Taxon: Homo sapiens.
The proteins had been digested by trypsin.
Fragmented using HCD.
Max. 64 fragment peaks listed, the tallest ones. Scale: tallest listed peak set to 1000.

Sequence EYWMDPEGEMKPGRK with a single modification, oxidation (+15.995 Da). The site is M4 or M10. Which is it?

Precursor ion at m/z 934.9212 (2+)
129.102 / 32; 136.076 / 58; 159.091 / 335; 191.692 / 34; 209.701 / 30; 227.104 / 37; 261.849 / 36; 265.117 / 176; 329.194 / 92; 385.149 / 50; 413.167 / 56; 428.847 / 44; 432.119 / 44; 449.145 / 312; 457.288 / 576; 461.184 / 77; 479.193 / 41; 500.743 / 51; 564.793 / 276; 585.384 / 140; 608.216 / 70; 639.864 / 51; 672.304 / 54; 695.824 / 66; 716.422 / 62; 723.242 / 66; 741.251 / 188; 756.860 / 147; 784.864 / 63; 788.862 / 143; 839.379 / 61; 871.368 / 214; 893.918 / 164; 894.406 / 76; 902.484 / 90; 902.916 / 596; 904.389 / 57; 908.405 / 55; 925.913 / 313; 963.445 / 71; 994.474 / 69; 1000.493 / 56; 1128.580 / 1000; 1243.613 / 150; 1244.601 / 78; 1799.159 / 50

It is M4, and not M10, that fits y10^2 at 564.793, b5 at 741.251 and y10 at 1128.580. EYWM(+15.99)DPEGEMKPGRK, with M4 as the site.

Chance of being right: 0.99
Marked peaks:
457.29	y4
585.38	y5
716.42	y6
902.48	y8
1128.58	y10
564.79	y10^2
1243.61	y11
695.82	y12^2
788.86	y13^2
479.19	b3
741.25	b5
129.10	y1-H2O
756.86	y13-CH4SO^2
461.18	b3-H2O
608.22	b4-H2O
723.24	b5-H2O
265.12	a2
902.92	p-CH4SO^2
925.91	p-H2O^2
227.10	internal-PE
413.17	internal-PEGE
449.15	internal-WM(+15.99)D
672.30	internal-PEGEMK
136.08	imm(Y)
159.09	imm(W)